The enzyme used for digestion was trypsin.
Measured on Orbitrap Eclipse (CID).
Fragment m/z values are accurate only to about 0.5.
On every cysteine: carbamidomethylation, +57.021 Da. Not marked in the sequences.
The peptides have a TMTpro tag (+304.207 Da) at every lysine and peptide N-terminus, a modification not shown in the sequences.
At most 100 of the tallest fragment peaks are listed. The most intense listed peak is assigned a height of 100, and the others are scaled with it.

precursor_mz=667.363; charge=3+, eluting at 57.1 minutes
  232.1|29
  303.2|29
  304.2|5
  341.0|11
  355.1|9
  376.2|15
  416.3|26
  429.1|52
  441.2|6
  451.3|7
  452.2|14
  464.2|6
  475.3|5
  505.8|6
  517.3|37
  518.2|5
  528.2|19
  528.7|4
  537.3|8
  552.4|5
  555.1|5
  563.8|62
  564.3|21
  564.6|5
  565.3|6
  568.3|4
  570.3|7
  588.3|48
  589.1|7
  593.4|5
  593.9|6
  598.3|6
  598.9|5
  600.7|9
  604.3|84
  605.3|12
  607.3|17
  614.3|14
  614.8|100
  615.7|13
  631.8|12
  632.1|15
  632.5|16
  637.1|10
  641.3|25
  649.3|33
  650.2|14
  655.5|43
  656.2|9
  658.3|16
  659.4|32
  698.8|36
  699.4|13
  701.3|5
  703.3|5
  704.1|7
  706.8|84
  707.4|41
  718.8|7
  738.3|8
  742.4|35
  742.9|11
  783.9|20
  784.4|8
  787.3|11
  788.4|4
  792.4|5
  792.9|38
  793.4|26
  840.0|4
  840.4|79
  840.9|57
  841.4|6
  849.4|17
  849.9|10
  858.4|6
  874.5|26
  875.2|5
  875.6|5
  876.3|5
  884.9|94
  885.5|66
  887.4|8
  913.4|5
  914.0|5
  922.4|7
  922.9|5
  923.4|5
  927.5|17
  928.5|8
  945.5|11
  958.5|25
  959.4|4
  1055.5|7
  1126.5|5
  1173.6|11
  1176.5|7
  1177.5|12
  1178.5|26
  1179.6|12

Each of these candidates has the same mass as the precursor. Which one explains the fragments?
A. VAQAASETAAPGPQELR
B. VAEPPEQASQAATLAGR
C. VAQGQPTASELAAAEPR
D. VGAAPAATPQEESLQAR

VAEPPEQASQAATLAGR, candidate B. Counting the matched b and y ions gives 2 for A, 18 for B, 6 for C and 4 for D.

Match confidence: secure, 99%
Assignments:
mz,ion
232.1,y2
303.2,y3
376.2,a1
416.3,y4
475.3,b2
517.3,y5
518.2,y5 M+1
537.3,y11 2+
563.8,b8 2+
570.3,y6-H2O
588.3,y6
589.1,y6 M+1
598.3,b9-H2O 2+
604.3,b3
605.3,b3 M+1
607.3,b9 2+
641.3,y13-H2O 2+ or y7-H2O
659.4,y7
698.8,y14 2+
706.8,b11 2+
742.4,b12 2+
783.9,b13-H2O 2+
787.3,y8
788.4,y8 M+1
792.9,b13 2+
840.4,b14-H2O 2+
849.4,b14 2+
874.5,y9
884.9,b15 2+
927.5,b6
928.5,b6 M+1
945.5,y10
1055.5,b7
1126.5,b8